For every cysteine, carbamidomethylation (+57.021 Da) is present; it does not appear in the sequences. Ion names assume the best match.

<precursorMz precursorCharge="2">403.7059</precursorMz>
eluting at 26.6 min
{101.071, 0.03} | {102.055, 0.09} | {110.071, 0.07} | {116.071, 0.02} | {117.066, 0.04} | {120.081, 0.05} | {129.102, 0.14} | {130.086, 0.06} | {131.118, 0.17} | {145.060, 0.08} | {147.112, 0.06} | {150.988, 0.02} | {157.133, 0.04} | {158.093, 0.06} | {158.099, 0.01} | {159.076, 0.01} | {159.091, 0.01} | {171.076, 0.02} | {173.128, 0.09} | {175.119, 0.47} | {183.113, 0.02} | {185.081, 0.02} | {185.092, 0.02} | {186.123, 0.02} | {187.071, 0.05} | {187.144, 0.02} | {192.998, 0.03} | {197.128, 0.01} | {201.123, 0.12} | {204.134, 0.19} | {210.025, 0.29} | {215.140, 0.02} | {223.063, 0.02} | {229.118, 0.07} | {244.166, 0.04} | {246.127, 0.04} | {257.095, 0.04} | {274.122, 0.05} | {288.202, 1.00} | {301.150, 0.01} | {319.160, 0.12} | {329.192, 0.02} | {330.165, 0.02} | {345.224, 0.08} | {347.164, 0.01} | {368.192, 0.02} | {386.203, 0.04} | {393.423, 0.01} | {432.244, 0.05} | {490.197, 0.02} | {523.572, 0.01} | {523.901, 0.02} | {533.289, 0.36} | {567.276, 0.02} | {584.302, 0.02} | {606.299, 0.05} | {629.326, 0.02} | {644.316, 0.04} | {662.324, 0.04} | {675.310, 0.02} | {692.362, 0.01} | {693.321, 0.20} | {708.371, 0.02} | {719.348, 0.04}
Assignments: 147.112 -> y(1)+ +K, 204.134 -> y(2)+ +G, 319.160 -> y(3)+ +D, 432.244 -> y(4)+ +L, 533.289 -> y(5)+ +T, 693.321 -> y(6)+ +C, 347.164 -> y(6)++, 274.122 -> b(2)+ +LC, 129.102 -> y(1)-H2O+, 130.086 -> y(1)-NH3+, 186.123 -> y(2)-H2O+, 301.150 -> y(3)-H2O+, 675.310 -> y(6)-H2O+, 246.127 -> a(2)+, 330.165 -> TLD internal, 490.197 -> CTLD internal
Best hit: LCTLDGK
Chance of being right: 99%
Modifications: only the fixed ones; Elemental formula: C33H59N9O12S; Monoisotopic mass: 805.4004 Da; Mass error: -3.9 ppm; Share of listed intensity explained: 28%; Backbone bonds with an ion: 6 of 6; Protein's organism: Mus musculus; Order taken from the database: none

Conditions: Organism of origin: Mus musculus. Protein digestion was performed with trypsin. Acquisition instrument: Q Exactive HF.